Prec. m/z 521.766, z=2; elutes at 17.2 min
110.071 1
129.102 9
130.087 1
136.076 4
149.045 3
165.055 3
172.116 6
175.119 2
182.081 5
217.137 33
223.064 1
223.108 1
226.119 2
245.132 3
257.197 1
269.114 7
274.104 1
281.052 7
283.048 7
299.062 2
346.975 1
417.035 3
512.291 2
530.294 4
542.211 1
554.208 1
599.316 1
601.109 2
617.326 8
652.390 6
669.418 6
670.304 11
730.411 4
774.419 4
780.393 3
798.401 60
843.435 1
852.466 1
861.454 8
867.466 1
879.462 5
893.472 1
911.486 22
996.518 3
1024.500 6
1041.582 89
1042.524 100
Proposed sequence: MIKKSGESY (99%)
Formula: C45H75N11O15S
Calculated monoisotopic mass: 1041.5165 Da
Cleavages seen: 6 of 8
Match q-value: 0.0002
Taxon: Homo sapiens
Assigned peaks:
m/z 136.076: immonium Y
m/z 182.081: y1
m/z 217.137: a2
m/z 245.132: b2
m/z 269.114: y2
m/z 274.104: int. SGE
m/z 542.211: y5
m/z 670.304: y6
m/z 774.419: b7
m/z 780.393: y7-H2O
m/z 798.401: y7
m/z 843.435: b8-H2O
m/z 861.454: b8
m/z 893.472: y8-H2O
m/z 911.486: y8
m/z 1042.524: parent

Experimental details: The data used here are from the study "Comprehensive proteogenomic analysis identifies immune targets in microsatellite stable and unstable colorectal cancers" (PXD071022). Sample organism: Homo sapiens. Sample conditions: material: primary tumor tissue (colon); clinical group: colorectal adenocarcinoma; extract: HLA class I peptides (W6/32 immunoprecipitation). The samples were not digested with a protease. Measurements were performed with Orbitrap Ascend as the instrument.